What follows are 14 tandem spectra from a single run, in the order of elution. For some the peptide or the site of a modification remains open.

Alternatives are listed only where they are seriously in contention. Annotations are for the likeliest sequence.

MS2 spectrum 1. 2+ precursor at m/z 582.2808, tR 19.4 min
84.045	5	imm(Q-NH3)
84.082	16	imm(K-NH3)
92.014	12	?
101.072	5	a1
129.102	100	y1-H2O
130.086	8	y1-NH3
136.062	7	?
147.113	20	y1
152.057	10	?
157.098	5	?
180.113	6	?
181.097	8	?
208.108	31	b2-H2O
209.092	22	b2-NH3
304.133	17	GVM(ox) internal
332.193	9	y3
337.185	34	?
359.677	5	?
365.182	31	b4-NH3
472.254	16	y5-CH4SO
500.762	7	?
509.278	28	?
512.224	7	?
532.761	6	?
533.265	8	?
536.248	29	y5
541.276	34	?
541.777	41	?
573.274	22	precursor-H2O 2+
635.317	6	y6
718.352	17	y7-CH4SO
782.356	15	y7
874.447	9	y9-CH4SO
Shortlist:
* QPGVM(ox)VGM(ox)GQK - 99%

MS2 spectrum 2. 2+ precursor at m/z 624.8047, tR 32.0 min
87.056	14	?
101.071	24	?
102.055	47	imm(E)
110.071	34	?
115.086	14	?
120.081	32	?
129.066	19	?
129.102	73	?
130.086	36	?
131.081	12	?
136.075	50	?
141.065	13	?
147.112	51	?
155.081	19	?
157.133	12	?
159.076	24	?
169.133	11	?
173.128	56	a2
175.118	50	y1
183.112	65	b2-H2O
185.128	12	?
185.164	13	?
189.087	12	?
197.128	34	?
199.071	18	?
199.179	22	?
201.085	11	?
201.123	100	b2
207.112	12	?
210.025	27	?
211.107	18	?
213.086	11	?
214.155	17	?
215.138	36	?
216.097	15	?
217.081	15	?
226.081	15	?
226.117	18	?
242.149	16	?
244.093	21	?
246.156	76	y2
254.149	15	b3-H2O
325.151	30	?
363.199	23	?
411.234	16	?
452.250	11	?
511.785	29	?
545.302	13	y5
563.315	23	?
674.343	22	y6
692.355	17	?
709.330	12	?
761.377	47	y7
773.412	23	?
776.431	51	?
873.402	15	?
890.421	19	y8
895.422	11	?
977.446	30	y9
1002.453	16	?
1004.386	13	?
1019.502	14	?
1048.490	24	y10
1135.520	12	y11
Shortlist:
* LSASESELADAR - 99%

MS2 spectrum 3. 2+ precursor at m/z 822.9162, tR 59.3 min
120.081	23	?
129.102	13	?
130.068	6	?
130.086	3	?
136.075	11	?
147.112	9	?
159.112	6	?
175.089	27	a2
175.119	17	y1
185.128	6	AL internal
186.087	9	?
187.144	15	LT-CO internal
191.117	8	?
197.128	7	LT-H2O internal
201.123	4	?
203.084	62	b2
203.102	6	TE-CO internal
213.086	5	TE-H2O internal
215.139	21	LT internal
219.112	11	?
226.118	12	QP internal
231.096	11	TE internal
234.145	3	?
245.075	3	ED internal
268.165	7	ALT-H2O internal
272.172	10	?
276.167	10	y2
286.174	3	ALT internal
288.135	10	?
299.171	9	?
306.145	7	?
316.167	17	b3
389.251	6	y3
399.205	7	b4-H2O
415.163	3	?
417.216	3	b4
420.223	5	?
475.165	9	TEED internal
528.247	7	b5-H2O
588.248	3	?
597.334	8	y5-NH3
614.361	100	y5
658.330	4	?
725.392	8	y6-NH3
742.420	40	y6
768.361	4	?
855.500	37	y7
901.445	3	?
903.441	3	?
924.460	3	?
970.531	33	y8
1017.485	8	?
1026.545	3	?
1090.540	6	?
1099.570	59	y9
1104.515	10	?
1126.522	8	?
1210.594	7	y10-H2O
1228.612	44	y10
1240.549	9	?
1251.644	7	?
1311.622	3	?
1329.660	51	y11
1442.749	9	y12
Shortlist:
* MALTEEDIQPQLTR - 99%

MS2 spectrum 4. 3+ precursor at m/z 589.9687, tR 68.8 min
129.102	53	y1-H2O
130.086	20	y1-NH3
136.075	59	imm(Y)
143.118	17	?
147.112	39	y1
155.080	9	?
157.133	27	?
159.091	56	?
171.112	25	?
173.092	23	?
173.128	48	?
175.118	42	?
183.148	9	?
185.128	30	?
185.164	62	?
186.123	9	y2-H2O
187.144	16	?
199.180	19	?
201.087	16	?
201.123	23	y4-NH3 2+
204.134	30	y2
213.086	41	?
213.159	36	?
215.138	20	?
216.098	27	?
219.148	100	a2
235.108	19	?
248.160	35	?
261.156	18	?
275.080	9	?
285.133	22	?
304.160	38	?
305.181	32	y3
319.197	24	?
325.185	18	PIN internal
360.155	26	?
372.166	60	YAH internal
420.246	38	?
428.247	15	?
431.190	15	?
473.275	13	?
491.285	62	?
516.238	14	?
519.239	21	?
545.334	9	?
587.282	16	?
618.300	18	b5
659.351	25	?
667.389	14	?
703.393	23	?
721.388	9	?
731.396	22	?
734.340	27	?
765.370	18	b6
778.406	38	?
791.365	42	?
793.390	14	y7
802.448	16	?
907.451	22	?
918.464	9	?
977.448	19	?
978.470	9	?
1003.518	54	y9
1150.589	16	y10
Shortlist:
* FVYAHFPINC(cam)TITGK - 90%

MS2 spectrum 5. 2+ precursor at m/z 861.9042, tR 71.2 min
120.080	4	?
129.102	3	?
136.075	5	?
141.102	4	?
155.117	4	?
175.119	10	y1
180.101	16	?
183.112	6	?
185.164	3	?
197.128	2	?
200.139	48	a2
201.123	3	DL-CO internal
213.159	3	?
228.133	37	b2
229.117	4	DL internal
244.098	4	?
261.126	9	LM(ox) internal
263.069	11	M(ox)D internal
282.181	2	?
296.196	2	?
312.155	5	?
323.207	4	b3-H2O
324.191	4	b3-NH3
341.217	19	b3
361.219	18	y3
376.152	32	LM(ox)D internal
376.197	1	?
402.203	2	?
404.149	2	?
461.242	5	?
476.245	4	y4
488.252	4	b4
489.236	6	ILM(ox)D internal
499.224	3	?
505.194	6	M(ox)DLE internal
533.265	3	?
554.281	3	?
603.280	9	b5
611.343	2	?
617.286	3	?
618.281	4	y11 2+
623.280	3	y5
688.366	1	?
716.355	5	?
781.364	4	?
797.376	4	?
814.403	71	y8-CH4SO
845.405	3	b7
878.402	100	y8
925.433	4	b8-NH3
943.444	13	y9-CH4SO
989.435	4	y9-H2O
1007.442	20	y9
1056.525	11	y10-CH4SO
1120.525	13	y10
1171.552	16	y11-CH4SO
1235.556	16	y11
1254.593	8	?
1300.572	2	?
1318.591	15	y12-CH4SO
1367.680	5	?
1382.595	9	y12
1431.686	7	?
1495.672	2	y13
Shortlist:
* NILM(ox)DLEPGTM(ox)DSVR - 99%

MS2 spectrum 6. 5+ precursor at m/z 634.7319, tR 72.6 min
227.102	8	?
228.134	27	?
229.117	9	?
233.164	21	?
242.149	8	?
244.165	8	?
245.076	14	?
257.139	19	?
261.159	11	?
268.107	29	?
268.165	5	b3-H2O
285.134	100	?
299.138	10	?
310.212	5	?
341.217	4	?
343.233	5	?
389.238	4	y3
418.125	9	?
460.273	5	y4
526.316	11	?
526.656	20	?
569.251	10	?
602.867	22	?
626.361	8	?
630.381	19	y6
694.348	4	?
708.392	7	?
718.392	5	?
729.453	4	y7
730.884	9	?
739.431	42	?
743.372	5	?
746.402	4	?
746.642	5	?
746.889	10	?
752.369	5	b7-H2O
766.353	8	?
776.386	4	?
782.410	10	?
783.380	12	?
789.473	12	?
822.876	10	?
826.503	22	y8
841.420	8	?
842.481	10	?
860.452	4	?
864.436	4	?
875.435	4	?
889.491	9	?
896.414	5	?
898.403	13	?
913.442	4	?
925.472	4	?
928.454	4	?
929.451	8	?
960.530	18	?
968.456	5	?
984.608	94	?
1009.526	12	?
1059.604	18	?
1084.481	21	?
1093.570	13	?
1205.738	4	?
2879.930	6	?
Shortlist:
* SVVLM(ox)SHLGRPDGTAKPEFSM(ox)APVAVALEK - 60%

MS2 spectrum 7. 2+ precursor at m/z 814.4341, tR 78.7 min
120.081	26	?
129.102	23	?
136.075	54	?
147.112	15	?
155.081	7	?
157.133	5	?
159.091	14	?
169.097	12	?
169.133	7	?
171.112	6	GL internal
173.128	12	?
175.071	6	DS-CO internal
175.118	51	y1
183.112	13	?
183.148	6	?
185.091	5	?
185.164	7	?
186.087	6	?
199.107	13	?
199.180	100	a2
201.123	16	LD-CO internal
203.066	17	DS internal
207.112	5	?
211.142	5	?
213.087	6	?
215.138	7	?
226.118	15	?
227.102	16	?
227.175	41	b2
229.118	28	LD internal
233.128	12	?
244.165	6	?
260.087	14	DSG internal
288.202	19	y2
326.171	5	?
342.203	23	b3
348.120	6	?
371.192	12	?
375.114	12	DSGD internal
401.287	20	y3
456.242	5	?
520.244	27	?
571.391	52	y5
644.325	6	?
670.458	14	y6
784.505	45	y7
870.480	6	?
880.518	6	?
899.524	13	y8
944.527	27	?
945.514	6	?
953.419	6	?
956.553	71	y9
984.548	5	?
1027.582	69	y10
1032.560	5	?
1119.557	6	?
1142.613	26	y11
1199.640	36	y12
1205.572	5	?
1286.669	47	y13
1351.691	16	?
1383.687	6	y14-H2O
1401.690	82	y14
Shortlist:
* LLDSGDAGDNVGLLLR - 99%

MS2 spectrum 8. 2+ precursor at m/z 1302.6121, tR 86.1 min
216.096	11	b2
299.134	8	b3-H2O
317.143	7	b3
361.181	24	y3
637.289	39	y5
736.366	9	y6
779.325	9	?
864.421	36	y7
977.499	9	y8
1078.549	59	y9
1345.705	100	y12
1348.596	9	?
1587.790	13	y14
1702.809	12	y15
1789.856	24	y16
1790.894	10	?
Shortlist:
* SQTFSTYSDNQPAVTIQVFEGER - 99%

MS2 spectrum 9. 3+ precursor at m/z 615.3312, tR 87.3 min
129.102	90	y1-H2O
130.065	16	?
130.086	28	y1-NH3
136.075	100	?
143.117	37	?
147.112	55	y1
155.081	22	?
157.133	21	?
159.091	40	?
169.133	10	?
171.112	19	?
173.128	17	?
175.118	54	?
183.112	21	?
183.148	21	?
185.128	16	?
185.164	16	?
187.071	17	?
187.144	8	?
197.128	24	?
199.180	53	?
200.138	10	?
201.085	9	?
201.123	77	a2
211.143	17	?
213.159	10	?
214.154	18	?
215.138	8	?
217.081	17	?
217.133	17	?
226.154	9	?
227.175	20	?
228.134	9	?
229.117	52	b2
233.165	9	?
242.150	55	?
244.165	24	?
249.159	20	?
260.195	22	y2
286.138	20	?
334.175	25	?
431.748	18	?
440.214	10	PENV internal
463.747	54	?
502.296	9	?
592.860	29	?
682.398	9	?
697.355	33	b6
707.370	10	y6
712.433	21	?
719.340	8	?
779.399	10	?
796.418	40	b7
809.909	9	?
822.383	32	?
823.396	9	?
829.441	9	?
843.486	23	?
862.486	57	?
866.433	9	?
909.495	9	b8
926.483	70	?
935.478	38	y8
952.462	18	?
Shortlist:
* DLKPENVLLDENGFLK - 90%

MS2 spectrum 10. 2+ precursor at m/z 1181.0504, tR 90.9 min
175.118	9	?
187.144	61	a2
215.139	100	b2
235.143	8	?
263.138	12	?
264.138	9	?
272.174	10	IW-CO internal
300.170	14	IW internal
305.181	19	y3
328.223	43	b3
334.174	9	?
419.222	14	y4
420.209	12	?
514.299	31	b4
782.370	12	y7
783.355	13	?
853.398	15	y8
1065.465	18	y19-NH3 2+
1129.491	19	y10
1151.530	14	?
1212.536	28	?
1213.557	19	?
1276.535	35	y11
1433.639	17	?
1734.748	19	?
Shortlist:
* TIIWNGPM(ox)GVFEM(ox)ASFENGTK - 90%

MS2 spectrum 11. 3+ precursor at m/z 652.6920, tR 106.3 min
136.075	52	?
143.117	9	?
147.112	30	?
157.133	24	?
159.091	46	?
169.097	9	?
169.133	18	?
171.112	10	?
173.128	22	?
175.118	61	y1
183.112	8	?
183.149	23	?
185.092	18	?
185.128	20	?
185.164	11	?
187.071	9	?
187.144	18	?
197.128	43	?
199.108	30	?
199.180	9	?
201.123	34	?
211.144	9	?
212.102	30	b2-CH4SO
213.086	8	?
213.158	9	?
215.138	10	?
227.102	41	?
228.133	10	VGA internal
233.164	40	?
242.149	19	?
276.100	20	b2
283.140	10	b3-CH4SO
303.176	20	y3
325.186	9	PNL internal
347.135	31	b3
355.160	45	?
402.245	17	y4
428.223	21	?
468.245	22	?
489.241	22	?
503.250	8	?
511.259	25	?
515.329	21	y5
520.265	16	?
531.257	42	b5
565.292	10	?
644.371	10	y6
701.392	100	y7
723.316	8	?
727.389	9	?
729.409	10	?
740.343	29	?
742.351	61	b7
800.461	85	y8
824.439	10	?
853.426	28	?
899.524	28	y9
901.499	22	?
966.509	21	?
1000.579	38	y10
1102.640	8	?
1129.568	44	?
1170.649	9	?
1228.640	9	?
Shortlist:
* M(ox)QAIAPNLTTVVGELVGAR - 99%

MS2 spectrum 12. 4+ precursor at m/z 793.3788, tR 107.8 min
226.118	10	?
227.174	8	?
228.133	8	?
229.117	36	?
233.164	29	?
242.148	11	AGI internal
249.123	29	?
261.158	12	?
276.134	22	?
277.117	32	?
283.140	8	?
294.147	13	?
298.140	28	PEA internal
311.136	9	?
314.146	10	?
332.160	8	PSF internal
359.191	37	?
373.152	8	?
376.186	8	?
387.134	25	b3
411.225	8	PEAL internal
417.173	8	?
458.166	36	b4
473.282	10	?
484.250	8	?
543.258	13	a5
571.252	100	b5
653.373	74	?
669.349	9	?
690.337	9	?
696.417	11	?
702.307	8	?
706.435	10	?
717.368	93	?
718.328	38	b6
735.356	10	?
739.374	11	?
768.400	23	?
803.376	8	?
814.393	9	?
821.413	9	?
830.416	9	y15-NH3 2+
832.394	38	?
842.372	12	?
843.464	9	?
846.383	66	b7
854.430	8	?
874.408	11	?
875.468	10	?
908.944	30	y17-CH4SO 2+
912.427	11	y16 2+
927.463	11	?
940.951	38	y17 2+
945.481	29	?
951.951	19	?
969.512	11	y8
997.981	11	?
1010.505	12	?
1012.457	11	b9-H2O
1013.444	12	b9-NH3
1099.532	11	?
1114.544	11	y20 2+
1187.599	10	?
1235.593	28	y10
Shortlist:
* C(cam)PEALFQPSFLGM(ox)EAAGIHELTYNSIMK - 60%
* C(cam)PEALFQPSFLGMEAAGIHELTYNSIM(ox)K - 30%
Too few site-determining ions to place the modification firmly.

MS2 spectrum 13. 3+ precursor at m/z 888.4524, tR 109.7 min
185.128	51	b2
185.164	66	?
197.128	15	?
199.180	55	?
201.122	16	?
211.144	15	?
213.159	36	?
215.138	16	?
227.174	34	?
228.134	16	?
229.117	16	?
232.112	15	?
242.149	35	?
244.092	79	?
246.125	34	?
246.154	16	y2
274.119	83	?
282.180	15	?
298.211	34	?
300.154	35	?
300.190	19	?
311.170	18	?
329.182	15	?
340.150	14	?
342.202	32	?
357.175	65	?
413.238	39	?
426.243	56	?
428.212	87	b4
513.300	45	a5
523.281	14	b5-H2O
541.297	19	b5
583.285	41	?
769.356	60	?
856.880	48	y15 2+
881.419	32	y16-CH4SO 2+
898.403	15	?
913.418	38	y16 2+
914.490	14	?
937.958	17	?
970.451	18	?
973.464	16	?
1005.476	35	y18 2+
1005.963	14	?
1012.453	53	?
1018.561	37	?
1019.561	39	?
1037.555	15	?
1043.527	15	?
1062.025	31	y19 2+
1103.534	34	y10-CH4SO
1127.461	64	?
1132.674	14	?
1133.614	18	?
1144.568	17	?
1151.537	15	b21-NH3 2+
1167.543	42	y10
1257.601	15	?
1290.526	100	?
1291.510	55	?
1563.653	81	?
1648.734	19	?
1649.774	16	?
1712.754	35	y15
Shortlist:
* ALQDIIAILGMDELSEDDKM(ox)TVAR - 60%
* ALQDIIAILGM(ox)DELSEDDKMTVAR - 30%
Too few site-determining ions to place the modification firmly.

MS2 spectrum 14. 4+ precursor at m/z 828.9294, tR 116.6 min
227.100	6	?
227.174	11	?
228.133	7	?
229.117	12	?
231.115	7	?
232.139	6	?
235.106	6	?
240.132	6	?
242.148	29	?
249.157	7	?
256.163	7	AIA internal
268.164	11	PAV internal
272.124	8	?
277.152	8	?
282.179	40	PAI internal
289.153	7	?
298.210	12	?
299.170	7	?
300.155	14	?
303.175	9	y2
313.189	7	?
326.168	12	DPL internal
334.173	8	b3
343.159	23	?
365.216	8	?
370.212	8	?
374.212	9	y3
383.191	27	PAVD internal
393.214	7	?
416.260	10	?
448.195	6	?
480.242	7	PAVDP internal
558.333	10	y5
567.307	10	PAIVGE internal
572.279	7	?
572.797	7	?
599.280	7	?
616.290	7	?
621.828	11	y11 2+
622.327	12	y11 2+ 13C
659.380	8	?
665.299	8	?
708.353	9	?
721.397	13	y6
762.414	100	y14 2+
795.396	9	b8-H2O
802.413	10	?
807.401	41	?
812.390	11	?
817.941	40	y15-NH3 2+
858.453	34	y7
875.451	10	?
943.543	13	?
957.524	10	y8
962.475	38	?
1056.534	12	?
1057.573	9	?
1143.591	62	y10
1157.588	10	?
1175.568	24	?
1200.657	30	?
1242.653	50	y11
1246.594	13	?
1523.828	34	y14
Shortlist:
* GIYPAVDPLDSTSTMLQPAIVGEVHYAIAQR - 90%

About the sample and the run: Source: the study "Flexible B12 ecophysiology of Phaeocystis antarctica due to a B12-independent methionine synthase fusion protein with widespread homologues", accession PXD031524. The sample is from Phaeocystis antarctica. Peptides were produced with trypsin as the protease. The instrument in this experiment was Q Exactive.